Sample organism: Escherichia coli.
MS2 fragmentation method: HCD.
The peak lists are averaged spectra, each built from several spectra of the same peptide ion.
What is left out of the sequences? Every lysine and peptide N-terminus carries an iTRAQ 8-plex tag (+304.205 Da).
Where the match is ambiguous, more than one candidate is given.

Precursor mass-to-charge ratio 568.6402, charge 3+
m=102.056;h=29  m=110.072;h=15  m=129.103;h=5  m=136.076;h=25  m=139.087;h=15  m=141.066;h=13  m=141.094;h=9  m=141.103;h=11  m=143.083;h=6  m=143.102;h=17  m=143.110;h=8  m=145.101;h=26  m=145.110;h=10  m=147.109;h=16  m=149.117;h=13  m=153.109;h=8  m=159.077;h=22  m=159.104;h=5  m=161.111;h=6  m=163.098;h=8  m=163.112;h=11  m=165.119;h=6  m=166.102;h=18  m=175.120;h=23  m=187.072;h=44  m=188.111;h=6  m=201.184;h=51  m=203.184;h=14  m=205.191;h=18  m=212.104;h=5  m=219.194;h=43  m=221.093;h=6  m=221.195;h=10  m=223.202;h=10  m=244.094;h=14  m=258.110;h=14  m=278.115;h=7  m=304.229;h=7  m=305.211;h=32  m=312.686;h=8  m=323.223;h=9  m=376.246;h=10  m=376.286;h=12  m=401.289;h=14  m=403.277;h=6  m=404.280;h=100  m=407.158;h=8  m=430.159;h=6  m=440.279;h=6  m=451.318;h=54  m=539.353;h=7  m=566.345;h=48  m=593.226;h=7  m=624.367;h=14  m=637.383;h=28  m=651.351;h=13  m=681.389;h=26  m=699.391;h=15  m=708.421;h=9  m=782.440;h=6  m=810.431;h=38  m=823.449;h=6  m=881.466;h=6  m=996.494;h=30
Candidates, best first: {"VYGGEADAADK": "near certain"}
Chemical formula: C60[13C]14H118N18[15N]2O25
Share of listed intensity explained: 47%
Cleavages seen: 9 of 10
Protein match: Fumarate reductase flavoprotein subunit (frdA, P00363)
Explained peaks: 102.056 = E immonium; 136.076 = Y immonium; 244.094 = int. GGE; 258.110 = int. GEA; 278.115 = int. YGG; 305.211 = cleaved tag; 376.286 = a1; 404.280 = b1; 407.158 = int. YGGE; 451.318 = y1; 539.353 = a2; 566.345 = y2; 624.367 = b3; 637.383 = y3; 681.389 = b4; 708.421 = y4; 782.440 = a5; 810.431 = b5; 823.449 = y5; 881.466 = b6; 996.494 = b7